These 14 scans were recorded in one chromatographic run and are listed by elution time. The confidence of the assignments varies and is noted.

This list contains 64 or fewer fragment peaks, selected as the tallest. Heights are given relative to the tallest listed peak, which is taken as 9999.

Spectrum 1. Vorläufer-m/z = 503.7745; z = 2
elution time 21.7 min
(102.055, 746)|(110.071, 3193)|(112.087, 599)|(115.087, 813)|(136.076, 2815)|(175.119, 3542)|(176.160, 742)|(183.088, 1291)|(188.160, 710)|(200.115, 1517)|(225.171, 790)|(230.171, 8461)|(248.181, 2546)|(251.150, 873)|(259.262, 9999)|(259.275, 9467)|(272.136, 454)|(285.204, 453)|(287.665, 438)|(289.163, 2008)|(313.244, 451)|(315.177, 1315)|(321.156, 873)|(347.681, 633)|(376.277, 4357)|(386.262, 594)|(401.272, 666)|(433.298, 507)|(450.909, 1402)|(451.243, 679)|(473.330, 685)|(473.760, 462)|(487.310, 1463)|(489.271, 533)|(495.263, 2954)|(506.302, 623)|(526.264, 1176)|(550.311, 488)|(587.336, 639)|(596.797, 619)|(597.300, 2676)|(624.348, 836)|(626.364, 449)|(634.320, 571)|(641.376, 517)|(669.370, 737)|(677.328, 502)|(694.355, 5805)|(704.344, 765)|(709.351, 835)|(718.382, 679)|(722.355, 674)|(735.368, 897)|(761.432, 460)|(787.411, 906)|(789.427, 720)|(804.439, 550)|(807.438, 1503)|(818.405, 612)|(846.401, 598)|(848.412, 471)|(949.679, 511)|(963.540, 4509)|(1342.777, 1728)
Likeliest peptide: (tmt)-SSNISNR
Confidence: 0.25
Annotated peaks:
- imm. R-NH3, 112.087
- y1, 175.119
- tag ion, 230.171
- y2-NH3, 272.136
- y2, 289.163
- y4, 489.271
- precursor-NH3++, 495.263
- b5, 718.382

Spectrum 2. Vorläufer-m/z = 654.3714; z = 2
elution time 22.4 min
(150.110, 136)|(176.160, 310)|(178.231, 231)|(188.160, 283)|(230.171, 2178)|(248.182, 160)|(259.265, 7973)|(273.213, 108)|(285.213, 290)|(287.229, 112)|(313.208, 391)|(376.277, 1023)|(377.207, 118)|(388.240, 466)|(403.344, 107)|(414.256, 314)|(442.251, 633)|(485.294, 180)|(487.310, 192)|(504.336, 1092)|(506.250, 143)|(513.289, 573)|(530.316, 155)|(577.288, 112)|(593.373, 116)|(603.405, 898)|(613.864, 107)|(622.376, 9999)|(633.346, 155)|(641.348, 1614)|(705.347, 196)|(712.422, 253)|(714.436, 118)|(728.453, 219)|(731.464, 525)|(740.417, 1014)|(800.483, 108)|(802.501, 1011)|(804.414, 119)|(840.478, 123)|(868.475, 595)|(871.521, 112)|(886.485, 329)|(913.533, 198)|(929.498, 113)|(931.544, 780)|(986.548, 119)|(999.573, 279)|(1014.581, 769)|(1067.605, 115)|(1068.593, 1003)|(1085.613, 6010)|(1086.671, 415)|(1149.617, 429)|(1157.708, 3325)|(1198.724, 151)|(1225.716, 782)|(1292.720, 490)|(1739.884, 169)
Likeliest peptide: (tmt)-M(ox)EAQVQK(tmt)
Confidence: 0.90
Mass error: -2.9 ppm
Annotated peaks:
- tag ion, 230.171
- y1, 376.277
- b1, 377.207
- b2-CH4SO, 442.251
- y2-NH3, 487.310
- y2, 504.336
- b2, 506.250
- b3-CH4SO, 513.289
- b3, 577.288
- y3, 603.405
- precursor-CH4SO++, 622.376
- b4-CH4SO, 641.348
- b4, 705.347
- y4-NH3, 714.436
- y4, 731.464
- b5-CH4SO, 740.417
- y5, 802.501
- b5, 804.414
- b6-CH4SO, 868.475
- y6-H2O, 913.533
- y6, 931.544

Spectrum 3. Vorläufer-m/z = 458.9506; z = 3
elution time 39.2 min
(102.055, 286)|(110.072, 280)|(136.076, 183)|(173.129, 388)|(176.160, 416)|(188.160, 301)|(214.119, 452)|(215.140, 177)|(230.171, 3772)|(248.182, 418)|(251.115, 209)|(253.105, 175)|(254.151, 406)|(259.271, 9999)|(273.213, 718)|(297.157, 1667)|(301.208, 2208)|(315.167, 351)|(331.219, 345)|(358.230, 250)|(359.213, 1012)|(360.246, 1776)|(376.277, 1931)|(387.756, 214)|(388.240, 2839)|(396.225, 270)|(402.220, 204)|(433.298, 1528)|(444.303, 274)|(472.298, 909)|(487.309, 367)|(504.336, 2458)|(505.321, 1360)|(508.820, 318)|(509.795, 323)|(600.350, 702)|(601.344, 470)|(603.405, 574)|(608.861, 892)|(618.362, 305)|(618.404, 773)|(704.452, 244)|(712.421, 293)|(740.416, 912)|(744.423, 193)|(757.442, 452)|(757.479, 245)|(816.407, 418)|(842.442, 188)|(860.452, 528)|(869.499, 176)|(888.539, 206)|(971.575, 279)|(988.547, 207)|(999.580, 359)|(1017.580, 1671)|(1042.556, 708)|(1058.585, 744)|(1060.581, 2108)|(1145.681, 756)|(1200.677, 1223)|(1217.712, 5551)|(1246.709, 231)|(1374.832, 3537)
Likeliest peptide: (tmt)-ELERLEK(tmt)
Confidence: 0.90
Mass error: +1.1 ppm
Annotated peaks:
- imm. E, 102.055
- tag ion, 230.171
- a1, 331.219
- b1, 359.213
- y1, 376.277
- y4++, 387.756
- a2, 444.303
- b2, 472.298
- y2-H2O, 487.309
- y2, 505.321
- y6++, 508.820
- b3, 601.344
- y3, 618.404
- b4-NH3, 740.416
- b4, 757.442
- y4-NH3, 757.479
- precursor, 1374.832

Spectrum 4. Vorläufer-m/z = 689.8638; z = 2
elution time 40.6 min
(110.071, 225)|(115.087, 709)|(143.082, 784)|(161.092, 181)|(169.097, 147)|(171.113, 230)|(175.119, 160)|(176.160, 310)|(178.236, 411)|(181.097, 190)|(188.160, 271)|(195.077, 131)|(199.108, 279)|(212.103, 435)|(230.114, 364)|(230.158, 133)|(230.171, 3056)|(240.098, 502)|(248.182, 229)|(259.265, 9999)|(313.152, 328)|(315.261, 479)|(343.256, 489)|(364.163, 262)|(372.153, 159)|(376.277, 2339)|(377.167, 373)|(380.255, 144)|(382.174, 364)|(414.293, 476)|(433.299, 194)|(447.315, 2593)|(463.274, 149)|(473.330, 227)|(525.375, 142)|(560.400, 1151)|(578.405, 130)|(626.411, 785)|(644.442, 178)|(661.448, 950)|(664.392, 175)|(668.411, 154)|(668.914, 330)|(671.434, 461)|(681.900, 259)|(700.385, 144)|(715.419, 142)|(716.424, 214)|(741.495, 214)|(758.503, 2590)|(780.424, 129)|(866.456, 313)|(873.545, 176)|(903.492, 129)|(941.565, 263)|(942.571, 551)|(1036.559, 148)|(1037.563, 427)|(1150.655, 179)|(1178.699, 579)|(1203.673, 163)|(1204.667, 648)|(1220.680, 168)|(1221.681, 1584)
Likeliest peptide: none found

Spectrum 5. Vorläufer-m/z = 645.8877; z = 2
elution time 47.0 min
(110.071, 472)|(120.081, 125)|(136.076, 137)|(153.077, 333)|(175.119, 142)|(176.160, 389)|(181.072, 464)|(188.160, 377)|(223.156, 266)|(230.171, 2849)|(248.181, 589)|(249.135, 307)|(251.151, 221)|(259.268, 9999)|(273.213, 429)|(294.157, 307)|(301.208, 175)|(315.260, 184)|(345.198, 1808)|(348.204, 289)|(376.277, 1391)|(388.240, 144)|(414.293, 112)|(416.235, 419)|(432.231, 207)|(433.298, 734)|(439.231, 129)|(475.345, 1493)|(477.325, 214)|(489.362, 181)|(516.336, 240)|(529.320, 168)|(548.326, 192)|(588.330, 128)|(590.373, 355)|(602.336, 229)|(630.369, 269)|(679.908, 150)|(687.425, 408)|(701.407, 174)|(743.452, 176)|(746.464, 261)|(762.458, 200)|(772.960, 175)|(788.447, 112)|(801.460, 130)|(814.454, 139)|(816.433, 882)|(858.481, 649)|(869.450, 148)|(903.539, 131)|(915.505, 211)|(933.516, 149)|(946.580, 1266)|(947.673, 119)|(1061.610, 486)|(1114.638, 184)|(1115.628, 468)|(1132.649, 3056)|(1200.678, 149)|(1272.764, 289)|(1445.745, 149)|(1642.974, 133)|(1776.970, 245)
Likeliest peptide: (tmt)-ALIDTDGK(tmt)
Confidence: 0.40
Other possibilities: (tmt)-ALDITDGK(tmt) - 0.20
The peaks leave doubt about the order of one residue pair.
Annotated peaks (first sequence):
- tag ion, 230.171
- a1, 273.213
- b1, 301.208
- y1, 376.277
- b2, 414.293
- y2, 433.298
- y3, 548.326
- b5, 743.452
- b6, 858.481
- b7, 915.505

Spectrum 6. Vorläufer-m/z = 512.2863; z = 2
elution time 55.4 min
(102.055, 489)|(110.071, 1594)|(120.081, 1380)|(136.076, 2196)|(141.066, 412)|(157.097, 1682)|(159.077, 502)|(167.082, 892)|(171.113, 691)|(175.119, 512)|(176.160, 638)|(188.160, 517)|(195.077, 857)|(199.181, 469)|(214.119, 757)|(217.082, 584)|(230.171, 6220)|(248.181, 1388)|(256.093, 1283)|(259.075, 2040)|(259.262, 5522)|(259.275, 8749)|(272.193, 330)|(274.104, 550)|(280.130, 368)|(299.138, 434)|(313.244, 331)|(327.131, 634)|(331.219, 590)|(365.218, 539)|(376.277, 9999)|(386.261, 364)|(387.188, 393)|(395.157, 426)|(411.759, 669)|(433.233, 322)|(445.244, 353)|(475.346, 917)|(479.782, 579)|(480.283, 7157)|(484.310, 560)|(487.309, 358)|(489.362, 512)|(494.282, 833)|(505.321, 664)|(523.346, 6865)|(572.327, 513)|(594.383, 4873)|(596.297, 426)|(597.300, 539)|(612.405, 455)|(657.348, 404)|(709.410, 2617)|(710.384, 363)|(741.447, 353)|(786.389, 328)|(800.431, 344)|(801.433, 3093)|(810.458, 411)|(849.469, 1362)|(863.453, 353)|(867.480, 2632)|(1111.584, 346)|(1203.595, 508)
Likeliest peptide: unassigned

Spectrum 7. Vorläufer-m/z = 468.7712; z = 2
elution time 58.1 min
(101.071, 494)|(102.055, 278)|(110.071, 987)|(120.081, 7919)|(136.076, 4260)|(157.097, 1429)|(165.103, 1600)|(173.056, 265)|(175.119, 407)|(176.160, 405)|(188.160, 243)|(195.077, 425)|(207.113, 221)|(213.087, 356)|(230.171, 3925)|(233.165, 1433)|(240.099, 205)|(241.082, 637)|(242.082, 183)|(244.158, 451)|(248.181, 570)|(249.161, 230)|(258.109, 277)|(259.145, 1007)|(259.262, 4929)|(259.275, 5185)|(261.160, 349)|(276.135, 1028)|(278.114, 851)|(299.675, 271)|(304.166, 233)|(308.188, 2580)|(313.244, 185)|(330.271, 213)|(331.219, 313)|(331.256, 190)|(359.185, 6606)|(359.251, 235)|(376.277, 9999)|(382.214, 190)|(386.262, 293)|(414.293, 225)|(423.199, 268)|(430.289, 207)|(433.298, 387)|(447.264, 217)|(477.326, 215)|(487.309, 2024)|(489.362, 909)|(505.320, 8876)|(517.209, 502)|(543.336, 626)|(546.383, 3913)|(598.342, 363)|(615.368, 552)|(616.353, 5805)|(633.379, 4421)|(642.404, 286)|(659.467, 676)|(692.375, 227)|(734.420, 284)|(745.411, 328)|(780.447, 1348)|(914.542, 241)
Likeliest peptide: unknown

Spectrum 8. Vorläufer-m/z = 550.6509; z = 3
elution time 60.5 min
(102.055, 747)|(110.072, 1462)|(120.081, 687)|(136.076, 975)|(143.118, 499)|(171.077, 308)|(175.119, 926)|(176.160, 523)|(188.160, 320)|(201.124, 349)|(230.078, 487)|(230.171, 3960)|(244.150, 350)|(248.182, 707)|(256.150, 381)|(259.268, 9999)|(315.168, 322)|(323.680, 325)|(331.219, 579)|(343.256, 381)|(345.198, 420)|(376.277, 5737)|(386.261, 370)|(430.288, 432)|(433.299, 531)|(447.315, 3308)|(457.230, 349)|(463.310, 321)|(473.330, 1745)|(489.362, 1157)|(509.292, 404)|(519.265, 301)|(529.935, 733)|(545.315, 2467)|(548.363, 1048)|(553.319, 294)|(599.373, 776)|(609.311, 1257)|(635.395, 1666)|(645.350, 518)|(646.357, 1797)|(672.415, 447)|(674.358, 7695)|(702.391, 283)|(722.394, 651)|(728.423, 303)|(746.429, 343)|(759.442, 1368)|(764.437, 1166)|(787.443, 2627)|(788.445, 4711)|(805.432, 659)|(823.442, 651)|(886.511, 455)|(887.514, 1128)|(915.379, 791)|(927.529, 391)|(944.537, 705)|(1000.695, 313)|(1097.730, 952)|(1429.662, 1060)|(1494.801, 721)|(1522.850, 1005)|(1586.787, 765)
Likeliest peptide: (tmt)-TVDEIVESTAK(tmt)
Confidence: 0.99
Mass error: +1.2 ppm
Annotated peaks:
- imm. E, 102.055
- tag ion, 230.171
- b1, 331.219
- y1, 376.277
- b2, 430.288
- y2, 447.315
- internal-VDEI, 457.230
- b3, 545.315
- y3, 548.363
- y8++, 553.319
- y4, 635.395
- b4, 674.358
- y5-H2O, 746.429
- a5, 759.442
- y5, 764.437
- b5, 787.443
- b6, 886.511

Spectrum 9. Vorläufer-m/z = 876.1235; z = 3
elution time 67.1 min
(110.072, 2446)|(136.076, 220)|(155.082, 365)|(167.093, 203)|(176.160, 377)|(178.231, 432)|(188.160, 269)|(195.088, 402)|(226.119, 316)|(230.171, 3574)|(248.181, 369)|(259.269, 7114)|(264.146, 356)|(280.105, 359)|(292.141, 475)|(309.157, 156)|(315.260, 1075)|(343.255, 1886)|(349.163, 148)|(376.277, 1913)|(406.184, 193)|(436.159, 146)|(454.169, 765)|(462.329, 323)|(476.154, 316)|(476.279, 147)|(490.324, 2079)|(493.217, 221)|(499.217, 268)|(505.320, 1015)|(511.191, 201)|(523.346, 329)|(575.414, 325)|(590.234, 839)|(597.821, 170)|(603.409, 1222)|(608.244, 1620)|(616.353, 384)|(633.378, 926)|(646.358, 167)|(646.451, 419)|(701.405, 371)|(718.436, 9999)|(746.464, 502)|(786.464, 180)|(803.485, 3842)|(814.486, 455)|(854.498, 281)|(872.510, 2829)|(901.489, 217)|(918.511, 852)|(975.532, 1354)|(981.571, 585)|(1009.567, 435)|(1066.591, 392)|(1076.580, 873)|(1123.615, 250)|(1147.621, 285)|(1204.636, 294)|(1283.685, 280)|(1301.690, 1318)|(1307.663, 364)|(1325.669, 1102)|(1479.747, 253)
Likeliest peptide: not identified

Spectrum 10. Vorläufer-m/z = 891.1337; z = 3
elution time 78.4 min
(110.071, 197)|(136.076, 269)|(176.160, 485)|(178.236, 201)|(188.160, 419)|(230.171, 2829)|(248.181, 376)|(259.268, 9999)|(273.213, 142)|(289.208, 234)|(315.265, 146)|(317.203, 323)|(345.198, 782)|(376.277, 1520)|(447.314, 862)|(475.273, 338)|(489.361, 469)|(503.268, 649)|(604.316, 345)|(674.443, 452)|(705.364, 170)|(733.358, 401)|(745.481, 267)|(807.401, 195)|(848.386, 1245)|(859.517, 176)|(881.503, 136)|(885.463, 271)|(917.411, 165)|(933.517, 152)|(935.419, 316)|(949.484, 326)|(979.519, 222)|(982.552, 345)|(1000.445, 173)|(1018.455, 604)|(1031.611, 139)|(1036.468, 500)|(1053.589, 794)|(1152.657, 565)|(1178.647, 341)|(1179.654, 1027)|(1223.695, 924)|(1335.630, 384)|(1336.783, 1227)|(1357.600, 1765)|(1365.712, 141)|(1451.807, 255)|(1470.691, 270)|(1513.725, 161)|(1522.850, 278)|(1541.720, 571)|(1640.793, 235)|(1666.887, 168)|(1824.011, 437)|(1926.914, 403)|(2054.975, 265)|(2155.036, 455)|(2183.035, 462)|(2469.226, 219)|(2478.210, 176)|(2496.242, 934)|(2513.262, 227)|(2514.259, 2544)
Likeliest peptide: no confident match

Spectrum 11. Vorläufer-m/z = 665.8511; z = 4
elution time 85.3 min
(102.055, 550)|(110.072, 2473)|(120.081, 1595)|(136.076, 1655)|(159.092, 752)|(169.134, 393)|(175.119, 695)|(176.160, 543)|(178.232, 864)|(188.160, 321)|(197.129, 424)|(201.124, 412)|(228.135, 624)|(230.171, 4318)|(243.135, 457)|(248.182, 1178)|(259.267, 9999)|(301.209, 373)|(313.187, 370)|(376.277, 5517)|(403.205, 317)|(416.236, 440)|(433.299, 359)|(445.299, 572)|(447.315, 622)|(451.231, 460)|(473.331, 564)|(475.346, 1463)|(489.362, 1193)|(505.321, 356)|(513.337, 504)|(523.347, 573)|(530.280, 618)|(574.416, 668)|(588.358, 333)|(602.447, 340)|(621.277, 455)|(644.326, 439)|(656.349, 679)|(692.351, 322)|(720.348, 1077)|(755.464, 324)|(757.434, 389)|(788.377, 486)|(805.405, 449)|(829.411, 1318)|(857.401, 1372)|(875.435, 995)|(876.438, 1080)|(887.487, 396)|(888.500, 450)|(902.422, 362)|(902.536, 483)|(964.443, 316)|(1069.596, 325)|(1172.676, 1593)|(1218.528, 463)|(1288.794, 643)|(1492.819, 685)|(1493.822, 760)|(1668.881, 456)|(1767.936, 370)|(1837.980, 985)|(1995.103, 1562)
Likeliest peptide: unknown

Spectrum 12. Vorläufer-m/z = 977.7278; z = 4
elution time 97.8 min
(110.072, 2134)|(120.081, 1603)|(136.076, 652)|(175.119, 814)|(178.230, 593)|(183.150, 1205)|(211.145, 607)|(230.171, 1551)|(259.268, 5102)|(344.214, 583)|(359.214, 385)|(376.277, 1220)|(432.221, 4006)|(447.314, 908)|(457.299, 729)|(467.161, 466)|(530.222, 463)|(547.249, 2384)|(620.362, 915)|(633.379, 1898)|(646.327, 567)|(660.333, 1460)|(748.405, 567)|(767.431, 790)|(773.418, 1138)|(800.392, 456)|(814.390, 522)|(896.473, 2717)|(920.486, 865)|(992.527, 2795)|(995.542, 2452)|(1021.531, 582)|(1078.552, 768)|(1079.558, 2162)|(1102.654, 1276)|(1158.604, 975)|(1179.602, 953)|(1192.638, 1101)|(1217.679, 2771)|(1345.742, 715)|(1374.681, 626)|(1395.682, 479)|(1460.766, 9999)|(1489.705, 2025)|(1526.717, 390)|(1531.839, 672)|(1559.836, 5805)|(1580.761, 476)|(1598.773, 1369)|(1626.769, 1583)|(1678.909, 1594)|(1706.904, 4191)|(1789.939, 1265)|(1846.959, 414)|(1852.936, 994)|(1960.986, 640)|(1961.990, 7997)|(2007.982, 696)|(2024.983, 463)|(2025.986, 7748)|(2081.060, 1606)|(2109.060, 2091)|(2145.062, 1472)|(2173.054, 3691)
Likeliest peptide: (tmt)-ETGEVK(tmt)DQDVFM(ox)GDFPIMTDTGTFIINGAER
Confidence: 0.80
Other possibilities: (tmt)-ETGEVK(tmt)DQDVFMGDFPIM(ox)TDTGTFIINGAER - 0.10
These differ only in where the modification sits.
Annotated peaks (first sequence):
- imm. F, 120.081
- y1, 175.119
- tag ion, 230.171
- b1, 359.214
- y4, 432.221
- internal-FM(ox)GD, 467.161
- b4, 646.327
- b6, 1102.654
- b7, 1217.679
- b8, 1345.742
- b9, 1460.766
- a10, 1531.839
- b10, 1559.836
- a11, 1678.909
- b11, 1706.904
- b12-CH4SO, 1789.939
- b13-CH4SO, 1846.959
- b14-CH4SO, 1961.990
- b14-H2O, 2007.982
- b14, 2025.986
- b15-CH4SO, 2109.060
- a15, 2145.062
- b15, 2173.054

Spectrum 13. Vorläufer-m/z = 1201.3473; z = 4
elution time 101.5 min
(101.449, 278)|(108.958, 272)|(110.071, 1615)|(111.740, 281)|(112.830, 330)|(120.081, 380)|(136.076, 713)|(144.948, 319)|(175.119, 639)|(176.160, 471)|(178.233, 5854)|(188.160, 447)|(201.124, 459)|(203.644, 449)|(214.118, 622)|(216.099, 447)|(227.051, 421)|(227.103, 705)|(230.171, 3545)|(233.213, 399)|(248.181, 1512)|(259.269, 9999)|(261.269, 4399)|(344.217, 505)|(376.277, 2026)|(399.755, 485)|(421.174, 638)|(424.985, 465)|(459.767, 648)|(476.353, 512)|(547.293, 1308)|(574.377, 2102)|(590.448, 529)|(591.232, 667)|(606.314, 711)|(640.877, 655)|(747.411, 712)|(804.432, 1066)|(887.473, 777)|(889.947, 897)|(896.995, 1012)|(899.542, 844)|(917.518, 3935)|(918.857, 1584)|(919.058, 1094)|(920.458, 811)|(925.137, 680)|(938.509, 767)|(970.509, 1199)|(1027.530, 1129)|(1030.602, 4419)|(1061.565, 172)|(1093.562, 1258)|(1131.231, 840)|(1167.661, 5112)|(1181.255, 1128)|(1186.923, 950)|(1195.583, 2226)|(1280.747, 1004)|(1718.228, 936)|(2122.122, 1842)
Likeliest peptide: no confident match

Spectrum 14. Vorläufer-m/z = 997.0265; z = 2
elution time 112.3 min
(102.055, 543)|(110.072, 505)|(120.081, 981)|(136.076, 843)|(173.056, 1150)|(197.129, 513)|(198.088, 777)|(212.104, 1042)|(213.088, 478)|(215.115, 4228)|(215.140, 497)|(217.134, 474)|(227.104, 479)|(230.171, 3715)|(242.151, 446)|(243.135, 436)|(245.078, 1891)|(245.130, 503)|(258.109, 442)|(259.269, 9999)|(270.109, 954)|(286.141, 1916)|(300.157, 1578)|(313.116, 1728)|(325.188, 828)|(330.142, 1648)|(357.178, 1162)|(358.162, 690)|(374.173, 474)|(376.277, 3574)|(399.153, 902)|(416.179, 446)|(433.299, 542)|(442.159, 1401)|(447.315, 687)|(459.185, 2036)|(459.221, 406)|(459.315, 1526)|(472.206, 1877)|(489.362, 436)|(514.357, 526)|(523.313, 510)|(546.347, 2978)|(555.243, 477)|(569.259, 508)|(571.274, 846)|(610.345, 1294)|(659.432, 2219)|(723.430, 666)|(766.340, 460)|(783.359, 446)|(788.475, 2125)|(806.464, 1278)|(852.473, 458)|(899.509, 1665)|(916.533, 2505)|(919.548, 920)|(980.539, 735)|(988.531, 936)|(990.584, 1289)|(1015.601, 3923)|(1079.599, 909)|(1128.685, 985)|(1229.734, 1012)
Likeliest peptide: not identified

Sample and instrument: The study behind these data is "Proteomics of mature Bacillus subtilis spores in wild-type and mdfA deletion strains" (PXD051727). organism=Bacillus subtilis PY79. Sample conditions: strain: PY79; material: mature spores; extract: high pH reversed-phase peptide fraction; fraction: 3. Digestion: trypsin. Note that the instrument was Orbitrap Fusion.